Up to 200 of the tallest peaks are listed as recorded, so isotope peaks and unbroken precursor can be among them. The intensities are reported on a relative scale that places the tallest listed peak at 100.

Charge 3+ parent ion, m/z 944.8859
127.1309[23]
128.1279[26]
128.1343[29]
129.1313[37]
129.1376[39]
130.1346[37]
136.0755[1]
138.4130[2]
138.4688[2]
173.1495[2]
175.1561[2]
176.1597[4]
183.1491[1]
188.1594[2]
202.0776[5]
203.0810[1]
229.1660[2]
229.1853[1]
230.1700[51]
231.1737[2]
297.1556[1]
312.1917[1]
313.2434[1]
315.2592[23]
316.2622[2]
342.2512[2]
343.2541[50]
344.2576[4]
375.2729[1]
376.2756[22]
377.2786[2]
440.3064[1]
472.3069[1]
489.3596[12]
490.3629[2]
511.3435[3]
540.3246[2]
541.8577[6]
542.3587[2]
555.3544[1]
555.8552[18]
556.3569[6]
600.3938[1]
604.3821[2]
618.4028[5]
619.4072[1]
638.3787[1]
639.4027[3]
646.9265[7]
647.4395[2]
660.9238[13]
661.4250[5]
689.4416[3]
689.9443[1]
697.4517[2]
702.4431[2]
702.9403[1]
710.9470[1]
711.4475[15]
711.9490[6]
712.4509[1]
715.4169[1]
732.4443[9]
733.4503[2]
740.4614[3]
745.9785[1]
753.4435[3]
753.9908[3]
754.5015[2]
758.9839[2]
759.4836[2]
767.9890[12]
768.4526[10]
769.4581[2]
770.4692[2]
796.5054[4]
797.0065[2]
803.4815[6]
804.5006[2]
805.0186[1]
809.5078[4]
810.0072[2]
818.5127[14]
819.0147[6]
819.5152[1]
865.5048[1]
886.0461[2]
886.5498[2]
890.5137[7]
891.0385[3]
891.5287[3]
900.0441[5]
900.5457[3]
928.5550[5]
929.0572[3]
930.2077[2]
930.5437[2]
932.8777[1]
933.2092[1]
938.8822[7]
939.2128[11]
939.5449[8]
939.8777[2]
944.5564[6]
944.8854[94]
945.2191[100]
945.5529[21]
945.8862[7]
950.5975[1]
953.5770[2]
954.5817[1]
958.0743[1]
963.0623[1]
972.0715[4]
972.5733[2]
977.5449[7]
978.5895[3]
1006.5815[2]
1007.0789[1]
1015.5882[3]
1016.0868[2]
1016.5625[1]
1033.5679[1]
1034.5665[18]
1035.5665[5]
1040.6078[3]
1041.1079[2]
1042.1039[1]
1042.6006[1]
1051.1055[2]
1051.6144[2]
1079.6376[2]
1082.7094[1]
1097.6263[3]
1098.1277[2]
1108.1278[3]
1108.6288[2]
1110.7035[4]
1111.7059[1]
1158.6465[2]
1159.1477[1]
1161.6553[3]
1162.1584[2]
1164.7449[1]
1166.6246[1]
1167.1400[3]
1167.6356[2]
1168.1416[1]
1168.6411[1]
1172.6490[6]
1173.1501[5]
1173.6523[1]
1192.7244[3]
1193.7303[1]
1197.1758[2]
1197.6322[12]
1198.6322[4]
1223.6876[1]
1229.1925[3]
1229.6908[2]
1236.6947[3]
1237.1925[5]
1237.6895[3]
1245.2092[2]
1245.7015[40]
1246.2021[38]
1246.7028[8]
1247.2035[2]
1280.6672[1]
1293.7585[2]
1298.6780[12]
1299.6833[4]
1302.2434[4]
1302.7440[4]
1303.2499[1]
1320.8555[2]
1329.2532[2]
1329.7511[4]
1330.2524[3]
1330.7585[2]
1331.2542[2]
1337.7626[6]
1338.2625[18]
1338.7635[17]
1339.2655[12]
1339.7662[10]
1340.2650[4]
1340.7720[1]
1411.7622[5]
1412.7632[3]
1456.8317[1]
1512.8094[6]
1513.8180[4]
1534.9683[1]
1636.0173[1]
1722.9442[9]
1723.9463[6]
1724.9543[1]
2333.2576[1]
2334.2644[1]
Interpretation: (+229.16)-LPAQNK(+229.16)PITLTYGSSANEIK(+229.16), probability 0.99
Modifications: a TMT 6/10/11-plex tag on the N-terminus, a TMT 6/10/11-plex tag on K6 and a TMT 6/10/11-plex tag on K20
Formula: C119[13C]12H217N28[15N]3O37
Theoretical neutral mass: 2831.6365 Da
Precursor mass error: -0.2 ppm
Share of listed intensity explained: 83%
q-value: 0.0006
Protein match: Vgr family protein (EU348_04380, A0A411DJ85)
Annotation:
ion	m/z
reporter	127.13
reporter	128.13
reporter	128.13
reporter	129.13
reporter	129.14
reporter	130.13
immonium Y	136.08
intact tag	230.17
intact tag iso1	231.17
internal PAQ	297.16
internal PIT	312.19
a1	315.26
a1 iso1	316.26
b1	343.25
b1 iso1	344.26
y1	376.28
y1 iso1	377.28
b2	440.31
internal NK(+229.16)	472.31
y2	489.36
y2 iso1	490.36
b3	511.34
b6(2+)	555.86
b6(2+) iso1	556.36
y3-H2O	600.39
b7(2+)	604.38
y3	618.40
y3 iso1	619.41
b4	639.40
b8(2+)	660.92
b8(2+) iso1	661.43
b9-H2O(2+)	702.44
b9-H2O(2+) iso1	702.94
b9(2+)	711.45
b9(2+) iso1	711.95
b9(2+) iso2	712.45
y4-NH3	715.42
y4	732.44
y4 iso1	733.45
b5	753.44
b10-H2O(2+)	758.98
b10-H2O(2+) iso1	759.48
b10(2+)	767.99
internal PAQNK(+229.16)	768.45
internal PAQNK(+229.16) iso1	769.46
y5	803.48
b11-H2O(2+)	809.51
b11-H2O(2+) iso1	810.01
b11(2+)	818.51
b11(2+) iso1	819.01
b11(2+) iso2	819.52
internal PAQNK(+229.16)P	865.50
y6	890.51
b12-H2O(2+)	891.04
b12-NH3(2+)	891.53
b12(2+)	900.04
b12(2+) iso1	900.55
b13(2+)	928.56
b13(2+) iso1	929.06
parent-H2O(3+)	938.88
parent-H2O(3+) iso1	939.21
parent-H2O(3+) iso2	939.54
parent-H2O(3+) iso3	939.88
parent(3+)	944.89
parent(3+) iso1	945.22
parent(3+) iso2	945.55
parent(3+) iso3	945.89
b14-H2O(2+)	963.06
b14(2+)	972.07
b14(2+) iso1	972.57
y7	977.54
b15-H2O(2+)	1006.58
b15-H2O(2+) iso1	1007.08
b15(2+)	1015.59
b15(2+) iso1	1016.09
y8-H2O	1016.56
y8	1034.57
y8 iso1	1035.57
y15(2+)	1040.61
y15(2+) iso1	1041.11
b16(2+)	1051.11
b16(2+) iso1	1051.61
a6	1082.71
y16(2+)	1097.63
y16(2+) iso1	1098.13
b17(2+)	1108.13
b17(2+) iso1	1108.63
b6	1110.70
b6 iso1	1111.71
y17(2+)	1161.66
y17(2+) iso1	1162.16
b18(2+)	1172.65
b18(2+) iso1	1173.15
b18(2+) iso2	1173.65
y18(2+)	1197.18
y9	1197.63
y9 iso1	1198.63
b19(2+)	1229.19
b19(2+) iso1	1229.69
y19-H2O(2+)	1236.69
y19-H2O(2+) iso1	1237.19
y19-H2O(2+) iso2	1237.69
y19(2+)	1245.70
y19(2+) iso1	1246.20
y19(2+) iso2	1246.70
y19(2+) iso3	1247.20
y10-H2O	1280.67
y10	1298.68
y10 iso1	1299.68
y11	1411.76
y11 iso1	1412.76
y12	1512.81
y12 iso1	1513.82
b10	1534.97
b11	1636.02
y14	1722.94
y14 iso1	1723.95
y14 iso2	1724.95

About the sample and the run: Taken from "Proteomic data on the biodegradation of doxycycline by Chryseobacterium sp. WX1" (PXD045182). Sample: Chryseobacterium sp. P567. Recorded for this sample: strain: WX1; material: cells; time: 24 h; medium: doxycycline degradation medium. Enzyme used for proteolysis: trypsin. Spectra from Orbitrap Exploris 480, fragmentation method HCD.